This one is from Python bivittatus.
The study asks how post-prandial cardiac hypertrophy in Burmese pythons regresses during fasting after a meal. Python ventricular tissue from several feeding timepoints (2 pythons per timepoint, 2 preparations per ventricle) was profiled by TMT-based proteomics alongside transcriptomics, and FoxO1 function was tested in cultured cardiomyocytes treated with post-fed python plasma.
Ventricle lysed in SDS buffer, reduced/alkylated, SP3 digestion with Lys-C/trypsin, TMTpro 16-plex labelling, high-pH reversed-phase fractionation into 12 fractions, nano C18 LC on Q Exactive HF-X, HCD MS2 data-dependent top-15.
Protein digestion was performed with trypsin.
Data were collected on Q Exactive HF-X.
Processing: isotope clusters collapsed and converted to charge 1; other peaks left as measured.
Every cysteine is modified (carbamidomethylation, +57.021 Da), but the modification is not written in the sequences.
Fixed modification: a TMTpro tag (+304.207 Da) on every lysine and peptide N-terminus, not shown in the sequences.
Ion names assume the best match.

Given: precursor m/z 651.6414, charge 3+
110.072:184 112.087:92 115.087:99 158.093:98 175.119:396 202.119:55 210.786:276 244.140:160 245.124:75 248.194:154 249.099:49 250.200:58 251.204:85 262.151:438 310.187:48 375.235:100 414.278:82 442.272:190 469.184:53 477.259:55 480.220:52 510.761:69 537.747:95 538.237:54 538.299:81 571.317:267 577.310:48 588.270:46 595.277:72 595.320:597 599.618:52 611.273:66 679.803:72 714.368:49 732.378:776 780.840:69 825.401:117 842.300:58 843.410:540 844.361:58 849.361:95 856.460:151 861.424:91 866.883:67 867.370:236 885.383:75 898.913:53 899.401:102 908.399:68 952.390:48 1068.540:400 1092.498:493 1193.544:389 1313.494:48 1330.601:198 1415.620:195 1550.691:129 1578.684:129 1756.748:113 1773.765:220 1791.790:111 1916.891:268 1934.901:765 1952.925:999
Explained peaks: 732.378 y6, 595.320 y5, 843.410 y7-H2O, 1092.498 b6, 262.151 y2, 175.119 y1, 571.317 b2, 1415.620 b9, 442.272 b1, 110.072 imm. H, 244.140 y2-H2O, 856.460 b4, 1550.691 a10, 1578.684 b10, 375.235 y3, 158.093 y1-NH3, 537.747 b6-H2O++, 112.087 imm. R-NH3, 861.424 y7, 414.278 a1, 538.299 y4, 245.124 y2-NH3, 679.803 b8++, 780.840 b10-H2O++, 611.273 b7++, 477.259 b5++, 538.237 b6-NH3++, 714.368 y6-H2O, 577.310 y5-H2O
Best hit: HEERPDEHGYISR plus an aluminium ion in place of three protons (+23.958 Da), site not determined
ID confidence: 0.90
Source protein: Heat shock protein beta-6 (HSPB6, A0A9F2QYC3); Observed mass: 1951.902 Da